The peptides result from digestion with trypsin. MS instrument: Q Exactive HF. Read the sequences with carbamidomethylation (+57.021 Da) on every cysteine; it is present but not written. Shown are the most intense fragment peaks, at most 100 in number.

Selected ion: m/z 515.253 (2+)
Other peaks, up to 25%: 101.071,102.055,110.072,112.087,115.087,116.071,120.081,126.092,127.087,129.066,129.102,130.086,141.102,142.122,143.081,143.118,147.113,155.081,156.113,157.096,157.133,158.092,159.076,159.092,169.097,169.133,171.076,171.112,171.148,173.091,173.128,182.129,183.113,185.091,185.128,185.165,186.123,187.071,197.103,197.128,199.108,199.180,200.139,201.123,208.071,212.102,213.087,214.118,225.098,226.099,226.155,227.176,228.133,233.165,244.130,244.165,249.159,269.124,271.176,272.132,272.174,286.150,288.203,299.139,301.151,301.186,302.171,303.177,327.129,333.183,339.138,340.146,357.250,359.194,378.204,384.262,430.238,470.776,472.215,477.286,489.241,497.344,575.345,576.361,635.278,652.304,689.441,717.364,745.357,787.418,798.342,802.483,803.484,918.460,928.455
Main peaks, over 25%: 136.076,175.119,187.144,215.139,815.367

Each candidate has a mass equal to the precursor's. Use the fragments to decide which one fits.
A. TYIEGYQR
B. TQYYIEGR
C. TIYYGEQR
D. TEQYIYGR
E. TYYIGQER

C, namely TIYYGEQR. Totals of matched b and y ions: 5 for A, 2 for B, 8 for C, 2 for D and 3 for E.

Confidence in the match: 99%
What each peak is:
  101.071 imm. Q
  102.055 imm. E
  112.087 imm. R-NH3
  136.076 imm. Y
  158.092 y1-NH3
  159.076 internal GE-CO
  175.119 y1
  187.071 internal GE
  187.144 a2
  197.128 b2-H2O
  215.139 b2
  286.150 y2-NH3
  303.177 y2
  378.204 b3
  472.215 y4-NH3
  489.241 y4
  635.278 y5-NH3
  652.304 y5
  798.342 y6-NH3
  815.367 y6
  928.455 y7